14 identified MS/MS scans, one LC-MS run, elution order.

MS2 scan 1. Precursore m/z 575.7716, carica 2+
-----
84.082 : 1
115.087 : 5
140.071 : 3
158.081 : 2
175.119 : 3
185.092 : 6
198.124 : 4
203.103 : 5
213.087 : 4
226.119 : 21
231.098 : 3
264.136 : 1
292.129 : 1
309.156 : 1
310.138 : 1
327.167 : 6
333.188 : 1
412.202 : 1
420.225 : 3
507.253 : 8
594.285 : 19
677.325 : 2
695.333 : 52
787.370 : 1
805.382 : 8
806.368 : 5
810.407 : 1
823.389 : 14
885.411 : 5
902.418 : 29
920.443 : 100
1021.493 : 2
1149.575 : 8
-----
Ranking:
1) ETPQTSSSSAR | 0.99
Elemental formula: C44H75N15O21; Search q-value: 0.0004; Protein match: GRB10-interacting GYF protein 2 (GIGYF2, Q6Y7W6)
Interpreted peaks: [(920.443, "y_9"), (695.333, "y_7"), (226.119, "int. PQ"), (594.285, "y_6"), (823.389, "y_8"), (507.253, "y_5"), (805.382, "y_8-H2O"), (327.167, "int. TPQ"), (806.368, "y_8-NH3"), (203.103, "a_2"), (198.124, "int. PQ-CO"), (213.087, "b_2-H2O"), (231.098, "b_2"), (420.225, "y_4"), (175.119, "y_1"), (1021.493, "y_10"), (677.325, "y_7-H2O"), (333.188, "y_3"), (310.138, "b_3-H2O"), (309.156, "int. TPQ-H2O"), (412.202, "y_8 2+")]

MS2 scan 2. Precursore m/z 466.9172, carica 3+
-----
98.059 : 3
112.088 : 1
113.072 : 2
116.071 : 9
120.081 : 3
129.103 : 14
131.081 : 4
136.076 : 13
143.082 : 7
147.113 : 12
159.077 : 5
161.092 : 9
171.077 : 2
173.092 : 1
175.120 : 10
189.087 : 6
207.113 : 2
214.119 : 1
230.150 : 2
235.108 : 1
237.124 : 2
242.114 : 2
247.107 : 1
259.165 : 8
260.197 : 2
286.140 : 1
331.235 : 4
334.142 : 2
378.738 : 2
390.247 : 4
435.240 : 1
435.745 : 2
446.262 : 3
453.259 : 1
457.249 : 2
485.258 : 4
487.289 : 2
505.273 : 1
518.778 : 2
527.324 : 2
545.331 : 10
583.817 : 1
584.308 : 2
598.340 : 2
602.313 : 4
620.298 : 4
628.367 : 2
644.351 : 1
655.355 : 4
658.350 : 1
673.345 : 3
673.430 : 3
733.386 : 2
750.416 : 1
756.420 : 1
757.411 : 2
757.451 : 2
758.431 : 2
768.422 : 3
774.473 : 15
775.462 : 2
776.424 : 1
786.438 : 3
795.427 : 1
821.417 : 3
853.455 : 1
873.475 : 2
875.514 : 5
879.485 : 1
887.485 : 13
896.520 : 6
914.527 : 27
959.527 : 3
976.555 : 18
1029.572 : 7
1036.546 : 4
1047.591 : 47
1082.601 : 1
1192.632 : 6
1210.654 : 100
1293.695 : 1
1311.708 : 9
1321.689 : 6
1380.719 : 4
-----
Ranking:
1) STYATTIRDSKR | 0.99
Elemental formula: C58H99N19O21; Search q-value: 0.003; Protein match: Integrator complex subunit 11 (INTS11, Q5TA45)
Interpreted peaks: [(1210.654, "y_10"), (1047.591, "y_9"), (976.555, "y_8"), (136.076, "imm(Y)"), (175.120, "y_1"), (161.092, "a_2"), (1311.708, "y_11"), (1029.572, "y_9-H2O"), (189.087, "b_2"), (1192.632, "y_10-H2O"), (875.514, "y_7"), (390.247, "y_3"), (959.527, "y_8-NH3"), (207.113, "int. YA-CO"), (334.142, "b_3-H2O"), (171.077, "b_2-H2O"), (112.088, "imm(R-NH3)"), (1293.695, "y_11-H2O"), (644.351, "y_5-NH3"), (235.108, "int. YA"), (505.273, "y_4"), (173.092, "int. AT")]
Probable second peptide in the scan: GTTKVDALK/2 at m/z 466.77, with y_1 147.113, b_2 159.077, y_2 260.197, y_3 331.235, y_4 446.262, b_5 487.289, y_5 545.331, b_6 602.313, y_6 673.430, y_7 774.473, b_8 786.438

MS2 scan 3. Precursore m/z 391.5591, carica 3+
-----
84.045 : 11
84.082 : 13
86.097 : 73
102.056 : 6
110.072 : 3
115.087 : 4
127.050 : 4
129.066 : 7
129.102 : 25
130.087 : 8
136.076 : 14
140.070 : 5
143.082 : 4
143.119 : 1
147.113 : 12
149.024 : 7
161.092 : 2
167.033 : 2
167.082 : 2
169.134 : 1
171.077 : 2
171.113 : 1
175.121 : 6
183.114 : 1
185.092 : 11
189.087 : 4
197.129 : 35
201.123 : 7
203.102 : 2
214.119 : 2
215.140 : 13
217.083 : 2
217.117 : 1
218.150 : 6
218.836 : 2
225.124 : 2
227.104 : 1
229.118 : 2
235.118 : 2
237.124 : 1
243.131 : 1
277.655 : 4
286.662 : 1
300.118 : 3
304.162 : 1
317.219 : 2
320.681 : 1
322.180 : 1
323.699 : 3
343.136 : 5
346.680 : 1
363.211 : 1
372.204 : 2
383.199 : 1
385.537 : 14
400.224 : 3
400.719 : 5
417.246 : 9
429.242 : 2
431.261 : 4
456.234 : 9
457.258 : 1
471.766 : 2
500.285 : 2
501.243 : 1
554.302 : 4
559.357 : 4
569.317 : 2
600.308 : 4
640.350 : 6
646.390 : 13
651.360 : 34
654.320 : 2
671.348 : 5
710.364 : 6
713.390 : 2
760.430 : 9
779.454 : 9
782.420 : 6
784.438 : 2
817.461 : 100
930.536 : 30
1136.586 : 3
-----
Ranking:
1) EIIGNSKNVAK | 0.99
Elemental formula: C50H89N15O17; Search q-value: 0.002; Protein match: Cytoplasmic dynein 1 heavy chain 1 (DYNC1H1, Q14204)
Interpreted peaks: [(817.461, "y_8"), (86.097, "imm(L/I)"), (930.536, "y_9"), (129.102, "y_1-H2O"), (646.390, "y_6"), (215.140, "a_2"), (84.082, "imm(K-NH3)"), (147.113, "y_1"), (84.045, "imm(E-H2O)"), (760.430, "y_7"), (130.087, "y_1-NH3"), (201.123, "y_2-NH3"), (102.056, "a_1"), (218.150, "y_2"), (400.719, "y_8-NH3 2+"), (431.261, "y_4"), (559.357, "y_5"), (400.224, "y_8-H2O 2+"), (323.699, "y_6 2+"), (372.204, "y_7-NH3 2+"), (214.119, "int. NV"), (225.124, "b_2-H2O"), (317.219, "y_3"), (143.119, "int. IG-CO"), (171.113, "int. IG"), (243.131, "b_2"), (457.258, "y_9-NH3 2+")]
Probable second peptide in the scan: ETYKPHLER/3 at m/z 391.54, with y_1 175.121, y_2 304.162, y_3 417.246, y_4 554.302, y_5 651.360, y_6 779.454

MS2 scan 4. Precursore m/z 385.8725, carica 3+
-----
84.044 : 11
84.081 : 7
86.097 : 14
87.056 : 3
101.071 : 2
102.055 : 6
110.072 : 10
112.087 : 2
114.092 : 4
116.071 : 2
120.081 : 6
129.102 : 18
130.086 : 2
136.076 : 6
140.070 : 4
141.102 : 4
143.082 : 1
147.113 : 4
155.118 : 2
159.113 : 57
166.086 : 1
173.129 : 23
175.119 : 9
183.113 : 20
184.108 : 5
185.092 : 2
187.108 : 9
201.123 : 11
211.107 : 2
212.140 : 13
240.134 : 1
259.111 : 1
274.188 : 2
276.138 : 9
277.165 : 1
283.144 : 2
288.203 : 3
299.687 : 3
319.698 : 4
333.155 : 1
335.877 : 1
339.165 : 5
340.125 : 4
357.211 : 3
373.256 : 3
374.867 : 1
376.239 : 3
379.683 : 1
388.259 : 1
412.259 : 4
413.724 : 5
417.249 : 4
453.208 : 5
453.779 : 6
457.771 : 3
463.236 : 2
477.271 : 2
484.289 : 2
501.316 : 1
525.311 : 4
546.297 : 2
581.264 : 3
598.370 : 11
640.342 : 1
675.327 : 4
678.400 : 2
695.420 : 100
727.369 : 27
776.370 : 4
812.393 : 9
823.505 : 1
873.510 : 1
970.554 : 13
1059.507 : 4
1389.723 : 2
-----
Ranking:
1) EVTVSDHIQK | 0.99
Elemental formula: C49H82N14O18; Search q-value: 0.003; Protein match: Coatomer subunit gamma-2 (COPG2, Q9UBF2)
Interpreted peaks: [(727.369, "y_6"), (129.102, "y_1-H2O"), (86.097, "imm(L/I)"), (201.123, "a_2"), (84.044, "imm(E-H2O)"), (110.072, "imm(H)"), (84.081, "imm(K-NH3)"), (102.055, "a_1"), (413.724, "y_7 2+"), (525.311, "y_4"), (147.113, "y_1"), (101.071, "imm(Q)"), (211.107, "b_2-H2O"), (130.086, "y_1-NH3"), (640.342, "y_5"), (388.259, "y_3")]

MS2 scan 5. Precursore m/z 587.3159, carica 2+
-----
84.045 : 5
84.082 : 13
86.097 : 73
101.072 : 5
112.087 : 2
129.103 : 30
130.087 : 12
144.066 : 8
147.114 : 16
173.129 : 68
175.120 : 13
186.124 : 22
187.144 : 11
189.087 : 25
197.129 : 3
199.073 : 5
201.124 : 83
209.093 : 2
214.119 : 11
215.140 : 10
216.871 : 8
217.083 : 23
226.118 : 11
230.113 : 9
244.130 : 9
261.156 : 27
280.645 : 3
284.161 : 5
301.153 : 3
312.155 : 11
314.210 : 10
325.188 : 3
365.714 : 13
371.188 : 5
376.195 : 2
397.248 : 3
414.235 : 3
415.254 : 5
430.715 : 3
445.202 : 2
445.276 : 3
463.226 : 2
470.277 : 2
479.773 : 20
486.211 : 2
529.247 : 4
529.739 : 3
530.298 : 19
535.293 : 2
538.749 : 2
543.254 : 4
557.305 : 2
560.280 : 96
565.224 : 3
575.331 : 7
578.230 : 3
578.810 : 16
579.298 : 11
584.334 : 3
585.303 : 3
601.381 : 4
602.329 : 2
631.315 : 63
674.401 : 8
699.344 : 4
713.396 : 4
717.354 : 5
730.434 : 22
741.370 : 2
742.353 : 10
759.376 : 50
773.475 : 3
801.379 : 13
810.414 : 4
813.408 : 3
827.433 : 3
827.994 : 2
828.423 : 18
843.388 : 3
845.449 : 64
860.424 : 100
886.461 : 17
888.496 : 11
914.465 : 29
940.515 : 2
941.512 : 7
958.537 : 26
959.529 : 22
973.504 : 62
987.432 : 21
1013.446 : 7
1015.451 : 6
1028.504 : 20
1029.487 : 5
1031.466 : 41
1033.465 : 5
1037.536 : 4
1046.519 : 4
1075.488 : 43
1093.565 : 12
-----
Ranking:
1) TVITQAPSSNR | 0.99
Elemental formula: C48H84N16O18; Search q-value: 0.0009; Protein match: Cyclic AMP-dependent transcription factor ATF-2 (ATF2, P15336)
Interpreted peaks: [(860.424, "y_8"), (560.280, "y_5"), (201.124, "b_2"), (86.097, "imm(L/I)"), (173.129, "a_2"), (631.315, "y_6"), (973.504, "y_9"), (759.376, "y_7"), (578.810, "parent-NH3 2+"), (175.120, "y_1"), (187.144, "int. IT-CO"), (742.353, "y_7-NH3"), (215.140, "int. IT"), (314.210, "b_3"), (230.113, "int. TQ"), (101.072, "imm(Q)"), (415.254, "b_4"), (84.045, "imm(Q-NH3)"), (371.188, "y_7-H2O 2+"), (543.254, "y_5-NH3"), (301.153, "int. TQA"), (430.715, "y_8 2+"), (843.388, "y_8-NH3"), (397.248, "b_4-H2O"), (197.129, "int. IT-H2O"), (280.645, "y_5 2+"), (414.235, "int. ITQA"), (376.195, "y_3"), (463.226, "y_4"), (741.370, "y_7-H2O"), (112.087, "imm(R-NH3)")]
Probable second peptide in the scan: DTIDERAINK/2 at m/z 587.81, with y_1 147.114, b_2 217.083, y_2 261.156, y_4 445.276, y_5 601.381, b_7 801.379, y_7 845.449, b_8 914.465, y_8 958.537, b_9 1028.504

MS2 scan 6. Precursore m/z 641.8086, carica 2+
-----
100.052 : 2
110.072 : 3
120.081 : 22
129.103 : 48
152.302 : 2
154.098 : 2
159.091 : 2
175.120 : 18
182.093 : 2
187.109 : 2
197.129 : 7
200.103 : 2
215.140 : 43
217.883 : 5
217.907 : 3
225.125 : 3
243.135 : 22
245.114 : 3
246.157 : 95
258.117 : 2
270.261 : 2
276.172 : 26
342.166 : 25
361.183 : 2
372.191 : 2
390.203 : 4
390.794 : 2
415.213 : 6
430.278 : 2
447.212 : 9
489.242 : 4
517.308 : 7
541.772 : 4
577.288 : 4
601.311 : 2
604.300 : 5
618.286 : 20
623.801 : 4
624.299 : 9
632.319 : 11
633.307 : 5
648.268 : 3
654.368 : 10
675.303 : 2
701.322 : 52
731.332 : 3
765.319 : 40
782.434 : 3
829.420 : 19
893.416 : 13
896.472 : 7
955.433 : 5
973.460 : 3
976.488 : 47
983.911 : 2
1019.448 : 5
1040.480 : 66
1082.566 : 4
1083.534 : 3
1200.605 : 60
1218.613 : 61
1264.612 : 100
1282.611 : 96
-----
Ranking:
1) EIFKM(ox)EQDAR | 0.99
Elemental formula: C54H87N15O19S; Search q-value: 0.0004; Protein match: Protein APCDD1 (APCDD1, Q8J025)
Interpreted peaks: [(1282.611, "parent"), (246.157, "y_2"), (1040.480, "y_8"), (701.322, "y_6-CH4SO"), (976.488, "y_8-CH4SO"), (215.140, "a_2"), (765.319, "y_6"), (243.135, "b_2"), (120.081, "imm(F)"), (618.286, "y_5"), (829.420, "y_7-CH4SO"), (175.120, "y_1"), (893.416, "y_7"), (447.212, "y_7 2+"), (415.213, "y_7-CH4SO 2+"), (1019.448, "b_8-H2O"), (390.203, "b_3"), (577.288, "y_9 2+"), (489.242, "y_4"), (225.125, "b_2-H2O"), (973.460, "b_8-CH4SO"), (361.183, "y_3"), (372.191, "b_3-H2O")]

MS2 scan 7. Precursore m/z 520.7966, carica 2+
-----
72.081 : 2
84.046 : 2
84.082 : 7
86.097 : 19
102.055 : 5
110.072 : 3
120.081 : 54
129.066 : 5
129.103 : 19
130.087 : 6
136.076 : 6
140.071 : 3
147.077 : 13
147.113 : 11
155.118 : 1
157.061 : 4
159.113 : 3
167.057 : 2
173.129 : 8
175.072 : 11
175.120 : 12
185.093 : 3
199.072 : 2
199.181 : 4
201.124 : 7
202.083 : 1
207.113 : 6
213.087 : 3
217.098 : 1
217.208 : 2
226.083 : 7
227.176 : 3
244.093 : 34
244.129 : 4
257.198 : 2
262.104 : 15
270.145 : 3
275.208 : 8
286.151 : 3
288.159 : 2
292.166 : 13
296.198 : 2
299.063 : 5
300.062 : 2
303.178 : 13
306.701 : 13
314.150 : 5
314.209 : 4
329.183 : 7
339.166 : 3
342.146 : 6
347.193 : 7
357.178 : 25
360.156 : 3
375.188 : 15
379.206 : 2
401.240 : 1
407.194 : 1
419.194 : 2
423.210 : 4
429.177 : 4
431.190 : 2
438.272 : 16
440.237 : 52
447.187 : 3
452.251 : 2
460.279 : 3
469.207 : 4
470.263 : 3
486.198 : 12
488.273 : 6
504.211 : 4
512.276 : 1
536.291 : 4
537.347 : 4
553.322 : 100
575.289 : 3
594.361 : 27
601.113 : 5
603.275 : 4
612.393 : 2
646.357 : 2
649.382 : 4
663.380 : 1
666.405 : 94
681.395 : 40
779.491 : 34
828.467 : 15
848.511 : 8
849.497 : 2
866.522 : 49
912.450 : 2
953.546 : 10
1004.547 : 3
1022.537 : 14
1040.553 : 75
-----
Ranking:
1) SSSLIIHQR | 0.99
Elemental formula: C44H77N15O14; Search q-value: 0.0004
Interpreted peaks: [(553.322, "y_4"), (666.405, "y_5"), (440.237, "y_3"), (866.522, "y_7"), (244.093, "b_3-H2O"), (779.491, "y_6"), (357.178, "b_4-H2O"), (86.097, "imm(L/I)"), (262.104, "b_3"), (375.188, "b_4"), (147.077, "a_2"), (303.178, "y_2"), (175.120, "y_1"), (175.072, "b_2"), (953.546, "y_8"), (848.511, "y_7-H2O"), (173.129, "int. SL-CO"), (347.193, "a_4"), (201.124, "int. SL"), (488.273, "b_5"), (157.061, "b_2-H2O"), (199.181, "int. LI-CO"), (314.209, "int. SLI"), (423.210, "y_3-NH3"), (536.291, "y_4-NH3"), (649.382, "y_5-NH3"), (470.263, "b_5-H2O"), (460.279, "a_5"), (286.151, "y_2-NH3"), (110.072, "imm(H)"), (227.176, "int. LI"), (849.497, "y_7-NH3"), (84.046, "imm(Q-NH3)"), (296.198, "int. SLI-H2O"), (401.240, "int. SSLI")]

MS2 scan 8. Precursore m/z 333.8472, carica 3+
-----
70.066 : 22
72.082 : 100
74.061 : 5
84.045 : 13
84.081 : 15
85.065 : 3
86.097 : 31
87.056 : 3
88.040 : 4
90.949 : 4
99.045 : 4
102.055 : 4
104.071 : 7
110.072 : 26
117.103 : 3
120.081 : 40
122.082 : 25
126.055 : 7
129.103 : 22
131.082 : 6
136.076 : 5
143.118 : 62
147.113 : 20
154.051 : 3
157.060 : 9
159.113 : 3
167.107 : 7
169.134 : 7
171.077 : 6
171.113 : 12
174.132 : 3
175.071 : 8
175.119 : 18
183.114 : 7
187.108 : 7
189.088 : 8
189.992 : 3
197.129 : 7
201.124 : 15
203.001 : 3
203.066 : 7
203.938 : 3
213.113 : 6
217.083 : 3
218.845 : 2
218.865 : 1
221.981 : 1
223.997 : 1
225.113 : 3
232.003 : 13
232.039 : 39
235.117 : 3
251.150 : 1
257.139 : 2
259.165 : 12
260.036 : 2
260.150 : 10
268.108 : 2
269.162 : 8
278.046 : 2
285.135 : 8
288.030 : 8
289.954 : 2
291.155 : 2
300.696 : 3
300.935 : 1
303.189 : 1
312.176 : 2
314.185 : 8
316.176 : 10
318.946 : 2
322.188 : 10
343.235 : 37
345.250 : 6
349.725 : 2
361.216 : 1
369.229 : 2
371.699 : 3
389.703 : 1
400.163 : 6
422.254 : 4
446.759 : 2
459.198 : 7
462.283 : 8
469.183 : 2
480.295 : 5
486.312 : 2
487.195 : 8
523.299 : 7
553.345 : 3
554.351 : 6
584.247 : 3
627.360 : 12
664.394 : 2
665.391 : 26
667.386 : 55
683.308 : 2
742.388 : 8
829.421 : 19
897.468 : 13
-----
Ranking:
1) AVSDFHPVK | 0.99
Elemental formula: C46H70N12O13; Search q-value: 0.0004; Protein match: Dynein axonemal intermediate chain 3 (DNAI3, Q8IWG1)
Interpreted peaks: [(72.082, "imm(V)"), (143.118, "a_2"), (120.081, "imm(F)"), (343.235, "y_3"), (110.072, "imm(H)"), (129.103, "y_1-H2O"), (70.066, "imm(P)"), (147.113, "y_1"), (829.421, "y_7"), (84.081, "imm(K-NH3)"), (171.113, "b_2"), (627.360, "y_5"), (742.388, "y_6"), (314.185, "y_5 2+"), (462.283, "y_4-H2O"), (487.195, "int. SDFH"), (400.163, "int. DFH"), (480.295, "y_4"), (74.061, "y_1 2+"), (88.040, "imm(D)"), (371.699, "y_6 2+")]

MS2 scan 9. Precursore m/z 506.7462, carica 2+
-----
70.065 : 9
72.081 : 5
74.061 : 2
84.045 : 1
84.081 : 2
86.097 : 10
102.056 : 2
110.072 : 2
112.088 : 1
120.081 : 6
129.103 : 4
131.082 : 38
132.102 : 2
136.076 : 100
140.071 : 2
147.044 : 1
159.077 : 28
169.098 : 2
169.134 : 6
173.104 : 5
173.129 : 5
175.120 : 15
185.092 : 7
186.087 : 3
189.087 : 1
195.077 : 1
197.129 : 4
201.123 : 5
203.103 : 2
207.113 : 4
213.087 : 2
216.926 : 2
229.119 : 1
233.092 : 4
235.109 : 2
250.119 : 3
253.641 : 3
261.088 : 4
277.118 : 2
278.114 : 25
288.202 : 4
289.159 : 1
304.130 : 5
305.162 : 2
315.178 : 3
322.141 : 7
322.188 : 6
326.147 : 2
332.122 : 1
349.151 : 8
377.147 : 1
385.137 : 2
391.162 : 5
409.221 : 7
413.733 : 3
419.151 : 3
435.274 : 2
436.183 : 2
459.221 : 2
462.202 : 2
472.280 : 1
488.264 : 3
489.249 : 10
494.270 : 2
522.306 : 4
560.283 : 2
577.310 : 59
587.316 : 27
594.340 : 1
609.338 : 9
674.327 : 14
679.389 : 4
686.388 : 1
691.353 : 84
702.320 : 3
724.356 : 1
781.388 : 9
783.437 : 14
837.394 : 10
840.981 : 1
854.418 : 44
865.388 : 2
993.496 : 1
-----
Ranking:
1) SAYNAPSFR | 0.99
Elemental formula: C45H65N13O14; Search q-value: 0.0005; Protein match: Protein DOP1B (DOP1B, Q9Y3R5)
Interpreted peaks: [(136.076, "imm(Y)"), (691.353, "y_6"), (577.310, "y_5"), (854.418, "y_7"), (131.082, "a_2"), (159.077, "b_2"), (278.114, "int. YN"), (175.120, "y_1"), (674.327, "y_6-NH3"), (837.394, "y_7-NH3"), (489.249, "y_4-NH3"), (70.065, "imm(P)"), (349.151, "int. AYN"), (322.141, "b_3"), (185.092, "int. PS"), (409.221, "y_3"), (322.188, "y_2"), (120.081, "imm(F)"), (304.130, "b_3-H2O"), (207.113, "int. AY-CO"), (250.119, "int. YN-CO"), (488.264, "y_4-H2O"), (253.641, "y_4 2+"), (186.087, "int. NA"), (235.109, "int. AY"), (169.098, "int. AP"), (305.162, "y_2-NH3"), (436.183, "b_4"), (560.283, "y_5-NH3"), (112.088, "imm(R-NH3)"), (289.159, "y_5 2+")]

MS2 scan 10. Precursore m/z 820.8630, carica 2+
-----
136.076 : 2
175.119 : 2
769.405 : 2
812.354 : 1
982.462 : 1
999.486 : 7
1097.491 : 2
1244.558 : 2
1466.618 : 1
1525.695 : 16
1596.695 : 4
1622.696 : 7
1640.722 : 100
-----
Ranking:
1) DTYFDTERSSTYR | 0.90
Elemental formula: C70H101N19O27; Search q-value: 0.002; Protein match: Beta-secretase 2 (BACE2, Q9Y5Z0)
Interpreted peaks: [(1640.722, "parent"), (1525.695, "y_12"), (999.486, "y_8"), (136.076, "imm(Y)"), (1244.558, "y_10-NH3"), (1097.491, "y_9-NH3"), (175.119, "y_1"), (1466.618, "b_12"), (982.462, "y_8-NH3"), (812.354, "parent-NH3 2+")]

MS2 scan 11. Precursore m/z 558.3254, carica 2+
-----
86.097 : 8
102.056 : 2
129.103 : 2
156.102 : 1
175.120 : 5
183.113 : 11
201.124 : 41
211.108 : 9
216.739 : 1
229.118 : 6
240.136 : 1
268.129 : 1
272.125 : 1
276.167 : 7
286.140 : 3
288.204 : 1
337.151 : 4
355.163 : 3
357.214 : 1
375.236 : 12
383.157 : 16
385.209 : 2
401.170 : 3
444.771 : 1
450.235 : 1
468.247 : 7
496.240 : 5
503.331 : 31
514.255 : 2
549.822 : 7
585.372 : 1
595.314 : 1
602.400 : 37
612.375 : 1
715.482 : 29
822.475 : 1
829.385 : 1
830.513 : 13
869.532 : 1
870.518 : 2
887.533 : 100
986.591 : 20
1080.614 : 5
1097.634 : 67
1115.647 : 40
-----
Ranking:
1) EVGDIVKVTR | 0.99
Elemental formula: C48H86N14O16; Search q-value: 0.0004; Protein match: Crk-like protein (CRKL, P46109)
Interpreted peaks: [(887.533, "y_8"), (201.124, "a_2"), (1115.647, "parent"), (602.400, "y_5"), (503.331, "y_4"), (715.482, "y_6"), (986.591, "y_9"), (383.157, "b_4-H2O"), (830.513, "y_7"), (375.236, "y_3"), (211.108, "b_2-H2O"), (86.097, "imm(L/I)"), (276.167, "y_2"), (229.118, "b_2"), (175.120, "y_1"), (496.240, "b_5-H2O"), (401.170, "b_4"), (286.140, "b_3"), (102.056, "a_1"), (385.209, "int. VGDI"), (514.255, "b_5"), (870.518, "y_8-NH3"), (822.475, "b_8-H2O"), (268.129, "b_3-H2O"), (595.314, "b_6-H2O"), (585.372, "y_5-NH3"), (869.532, "y_8-H2O"), (272.125, "int. VGD")]

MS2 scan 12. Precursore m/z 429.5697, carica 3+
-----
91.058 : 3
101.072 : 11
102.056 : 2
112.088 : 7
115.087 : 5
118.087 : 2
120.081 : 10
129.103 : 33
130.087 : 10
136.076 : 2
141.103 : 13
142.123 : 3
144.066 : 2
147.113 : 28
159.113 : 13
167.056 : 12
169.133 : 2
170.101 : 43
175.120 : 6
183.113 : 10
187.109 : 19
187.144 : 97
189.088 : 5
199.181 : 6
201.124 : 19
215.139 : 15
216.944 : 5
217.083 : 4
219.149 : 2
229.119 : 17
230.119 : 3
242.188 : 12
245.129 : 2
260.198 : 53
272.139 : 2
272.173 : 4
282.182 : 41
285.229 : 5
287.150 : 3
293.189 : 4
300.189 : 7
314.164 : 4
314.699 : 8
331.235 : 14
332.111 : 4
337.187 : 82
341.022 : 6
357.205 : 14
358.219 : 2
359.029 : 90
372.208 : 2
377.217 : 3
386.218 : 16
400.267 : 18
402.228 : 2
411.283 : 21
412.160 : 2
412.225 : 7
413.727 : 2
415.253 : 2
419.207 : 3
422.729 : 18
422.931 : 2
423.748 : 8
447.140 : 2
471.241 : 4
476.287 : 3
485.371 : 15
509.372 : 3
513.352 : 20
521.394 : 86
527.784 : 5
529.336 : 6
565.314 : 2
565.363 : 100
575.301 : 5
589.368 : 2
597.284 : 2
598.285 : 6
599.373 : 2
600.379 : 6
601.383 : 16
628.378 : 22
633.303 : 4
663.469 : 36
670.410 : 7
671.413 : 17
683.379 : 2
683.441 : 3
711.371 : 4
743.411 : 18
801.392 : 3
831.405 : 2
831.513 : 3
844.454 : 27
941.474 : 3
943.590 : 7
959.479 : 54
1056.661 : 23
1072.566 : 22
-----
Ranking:
1) TIIDTDDLPRK | 0.99
Elemental formula: C55H95N15O20; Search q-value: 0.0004; Protein match: Disco-interacting protein 2 homolog B (DIP2B, Q9P265)
Interpreted peaks: [(187.144, "a_2"), (959.479, "y_8"), (129.103, "y_1-H2O"), (147.113, "y_1"), (844.454, "y_7"), (628.378, "y_5"), (1072.566, "y_9"), (513.352, "y_4"), (400.267, "y_3"), (422.729, "y_7 2+"), (743.411, "y_6"), (215.139, "b_2"), (130.087, "y_1-NH3"), (112.088, "imm(R-NH3)"), (527.784, "y_9-H2O 2+"), (471.241, "y_8-H2O 2+"), (332.111, "int. DTD"), (941.474, "y_8-H2O"), (447.140, "int. DTDD"), (413.727, "y_7-H2O 2+"), (372.208, "y_6 2+")]
Probable second peptide in the scan: EVPRTIIVTTR/3 at m/z 428.93, with y_1 175.120, b_2 229.119, y_3 377.217, y_4 476.287, y_5 589.368, y_9 1056.661

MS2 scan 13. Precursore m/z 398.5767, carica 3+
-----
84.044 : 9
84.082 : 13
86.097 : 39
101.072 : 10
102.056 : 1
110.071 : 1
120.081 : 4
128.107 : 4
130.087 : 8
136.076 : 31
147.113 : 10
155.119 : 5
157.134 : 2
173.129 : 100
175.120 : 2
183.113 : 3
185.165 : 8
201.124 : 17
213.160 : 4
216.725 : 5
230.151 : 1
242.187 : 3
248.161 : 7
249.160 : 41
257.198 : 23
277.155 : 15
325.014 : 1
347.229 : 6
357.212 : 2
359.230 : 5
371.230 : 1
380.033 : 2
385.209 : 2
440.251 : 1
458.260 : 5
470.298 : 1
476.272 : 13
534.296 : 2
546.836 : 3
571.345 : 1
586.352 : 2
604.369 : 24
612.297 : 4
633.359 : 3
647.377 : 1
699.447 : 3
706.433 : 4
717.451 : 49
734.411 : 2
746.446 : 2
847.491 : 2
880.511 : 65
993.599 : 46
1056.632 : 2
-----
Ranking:
1) TVLYLKEVTK | 0.99
Elemental formula: C56H96N12O16; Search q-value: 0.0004
Interpreted peaks: [(173.129, "a_2"), (880.511, "y_7"), (717.451, "y_6"), (993.599, "y_8"), (249.160, "int. LY-CO"), (86.097, "imm(L/I)"), (136.076, "imm(Y)"), (604.369, "y_5"), (201.124, "b_2"), (277.155, "int. LY"), (476.272, "y_4"), (84.082, "imm(K-NH3)"), (147.113, "y_1"), (84.044, "imm(E-H2O)"), (130.087, "y_1-NH3"), (185.165, "int. VL-CO"), (248.161, "y_2"), (347.229, "y_3"), (458.260, "y_4-H2O"), (359.230, "y_6 2+"), (213.160, "int. VL"), (546.836, "y_9 2+"), (183.113, "b_2-H2O"), (242.187, "int. LK"), (699.447, "y_6-H2O"), (357.212, "int. KEV"), (534.296, "int. YLKE"), (586.352, "y_5-H2O"), (847.491, "b_7"), (371.230, "int. LKE"), (102.056, "imm(E)"), (470.298, "int. LKEV"), (230.151, "y_2-H2O")]

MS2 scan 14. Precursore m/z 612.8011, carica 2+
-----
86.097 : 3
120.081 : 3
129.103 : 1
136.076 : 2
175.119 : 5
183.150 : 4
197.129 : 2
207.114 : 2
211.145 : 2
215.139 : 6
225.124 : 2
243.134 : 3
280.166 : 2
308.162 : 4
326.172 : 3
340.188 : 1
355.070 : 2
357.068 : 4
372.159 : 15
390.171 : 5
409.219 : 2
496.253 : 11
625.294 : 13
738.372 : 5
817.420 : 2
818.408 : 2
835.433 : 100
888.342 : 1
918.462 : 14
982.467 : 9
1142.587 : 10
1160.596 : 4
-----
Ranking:
1) ELM(ox)PLESAYR | 0.99
Elemental formula: C53H85N13O18S; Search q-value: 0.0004; Protein match: Cartilage-associated protein (CRTAP, O75718)
Interpreted peaks: [(835.433, "y_7"), (372.159, "b_3-H2O"), (625.294, "y_5"), (496.253, "y_4"), (982.467, "y_8"), (215.139, "a_2"), (738.372, "y_6"), (390.171, "b_3"), (175.119, "y_1"), (183.150, "int. PL-CO"), (86.097, "imm(L/I)"), (326.172, "b_3-CH4SO"), (243.134, "b_2"), (409.219, "y_3"), (817.420, "y_7-H2O"), (818.408, "y_7-NH3"), (211.145, "int. PL"), (136.076, "imm(Y)"), (225.124, "b_2-H2O"), (340.188, "int. PLE")]

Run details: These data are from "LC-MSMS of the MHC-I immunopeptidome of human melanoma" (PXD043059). The biological material was derived from Homo sapiens. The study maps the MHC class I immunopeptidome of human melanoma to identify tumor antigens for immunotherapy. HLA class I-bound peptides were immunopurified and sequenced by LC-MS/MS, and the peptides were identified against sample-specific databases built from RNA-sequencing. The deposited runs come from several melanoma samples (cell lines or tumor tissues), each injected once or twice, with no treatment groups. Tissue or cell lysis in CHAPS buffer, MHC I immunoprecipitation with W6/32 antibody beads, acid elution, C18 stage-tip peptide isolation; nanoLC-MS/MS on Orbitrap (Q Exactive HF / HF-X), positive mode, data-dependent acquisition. A protease was not used on the sample before the peptides were measured.